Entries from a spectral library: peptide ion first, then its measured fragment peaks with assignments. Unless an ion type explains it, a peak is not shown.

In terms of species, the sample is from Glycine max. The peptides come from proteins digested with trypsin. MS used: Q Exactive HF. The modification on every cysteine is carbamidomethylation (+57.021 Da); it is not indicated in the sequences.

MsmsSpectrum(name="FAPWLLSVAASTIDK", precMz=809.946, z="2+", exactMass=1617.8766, ions=[
    (120.081,480,"immonium F"),
    (129.102,118,"y1-H2O"),
    (147.112,117,"y1"),
    (159.092,472,"immonium W"),
    (191.117,188,"a2"),
    (219.112,109,"b2"),
    (262.139,240,"y2"),
    (329.184,62,"int(SVAA)"),
    (375.224,146,"y3"),
    (397.224,999,"int(PWL)"),
    (476.272,151,"y4"),
    (510.310,145,"int(PWLL)"),
    (563.305,237,"y5"),
    (634.339,234,"y6"),
    (700.893,66,"y13++"),
    (705.380,464,"y7"),
    (804.447,253,"y8"),
    (891.477,751,"y9"),
    (1004.563,728,"y10"),
    (1117.651,582,"y11"),
    (1303.726,133,"y12")
])
Reliability: secure